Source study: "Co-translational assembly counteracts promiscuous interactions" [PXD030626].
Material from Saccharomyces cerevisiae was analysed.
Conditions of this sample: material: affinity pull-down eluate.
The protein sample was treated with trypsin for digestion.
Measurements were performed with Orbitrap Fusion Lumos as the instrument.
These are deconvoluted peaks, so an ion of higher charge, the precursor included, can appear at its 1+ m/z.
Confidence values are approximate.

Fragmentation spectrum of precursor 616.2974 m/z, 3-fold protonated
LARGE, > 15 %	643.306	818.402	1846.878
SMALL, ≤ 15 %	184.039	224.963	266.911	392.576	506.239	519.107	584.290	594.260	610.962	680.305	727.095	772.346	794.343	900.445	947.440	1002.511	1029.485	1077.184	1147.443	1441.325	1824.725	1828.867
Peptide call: ELREDEKESNENNIK - 90%
Calculated mass: 1845.8704 Da; Explained intensity: 73%; Bonds covered: 6 of 14; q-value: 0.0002; Measured neutral mass: 1845.870 Da
Matched peaks: 1846.88 [prec] | 818.40 [y7] | 643.31 [b5] | 772.35 [b6] | 1029.49 [b8] | 947.44 [y8] | 900.45 [b7] | 506.24 [b8-H2O^2+] | 680.31 [b11^2+] | 794.34 [b13^2+]